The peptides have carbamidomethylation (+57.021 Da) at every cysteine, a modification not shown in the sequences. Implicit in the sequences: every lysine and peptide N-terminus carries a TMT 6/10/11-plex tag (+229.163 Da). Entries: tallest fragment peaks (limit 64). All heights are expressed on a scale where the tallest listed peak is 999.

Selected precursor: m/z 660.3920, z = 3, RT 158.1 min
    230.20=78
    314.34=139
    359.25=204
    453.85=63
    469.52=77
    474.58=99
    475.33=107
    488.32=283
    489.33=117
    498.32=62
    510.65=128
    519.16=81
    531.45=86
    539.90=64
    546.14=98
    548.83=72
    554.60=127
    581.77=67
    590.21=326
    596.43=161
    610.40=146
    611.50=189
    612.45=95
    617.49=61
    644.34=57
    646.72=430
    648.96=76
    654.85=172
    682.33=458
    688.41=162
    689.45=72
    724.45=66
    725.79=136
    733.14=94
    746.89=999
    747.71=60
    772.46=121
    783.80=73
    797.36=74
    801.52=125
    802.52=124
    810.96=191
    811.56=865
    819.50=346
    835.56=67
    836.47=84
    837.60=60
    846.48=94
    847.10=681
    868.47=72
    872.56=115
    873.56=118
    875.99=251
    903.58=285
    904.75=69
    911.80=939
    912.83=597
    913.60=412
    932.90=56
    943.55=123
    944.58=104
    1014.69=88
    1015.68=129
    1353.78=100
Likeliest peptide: LAGRPQLAAALAEEALR (near certain)
Modifications: only the fixed ones | Calculated monoisotopic mass: 1978.1526 Da | Precursor mass error: +0.8 ppm | Explained intensity: 38% | Cleavages seen: 12 of 16 | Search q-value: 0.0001 | Protein match: tRNA (guanosine(18)-2'-O)-methyltransferase TARBP1 (TARBP1, Q13395) | Position in protein: 110-126 | Organism: Homo sapiens | Neutral mass: 1978.154 Da | Order taken from the database: L1-A2, G3-R4, Q6-L7, L16-R17
Fragment matches:
- 746.89: b13++
- 682.33: b12++
- 646.72: b11++
- 590.21: b10++
- 488.32: y4
- 359.25: y3
- 810.96: b14++
- 688.41: y6
- 610.40: b4-NH3
- 314.34: b4++
- 554.60: b9++
- 801.52: y7
- 943.55: y9
- 489.33: y4 isotope
- 872.56: y8
- 846.48: b15++
- 1014.69: y10
- 519.16: b8++
- 783.80: y15++
- 689.45: y6 isotope
- 835.56: b6-NH3
- 724.45: b5
- 617.49: y5

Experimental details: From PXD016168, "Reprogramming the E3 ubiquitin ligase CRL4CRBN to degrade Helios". Material from Homo sapiens was analysed. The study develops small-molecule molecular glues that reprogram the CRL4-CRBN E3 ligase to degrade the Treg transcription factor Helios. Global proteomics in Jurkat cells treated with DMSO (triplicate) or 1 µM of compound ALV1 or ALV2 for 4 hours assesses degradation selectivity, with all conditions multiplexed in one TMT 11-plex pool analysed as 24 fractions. Sample details: run type: fraction series; strain: Jurkat; material: cells; health: T-cell acute lymphoblastic leukemia cell line; time: 4 hours; tmt channels: vehicle (DMSO) x3, ALV1 1 µM, ALV2 1 µM; fraction: 14. The proteins had been digested by trypsin. Acquisition details: instrument Orbitrap Fusion Lumos, fragmentation CID. MS2 resolution: low (0.5 m/z tolerance).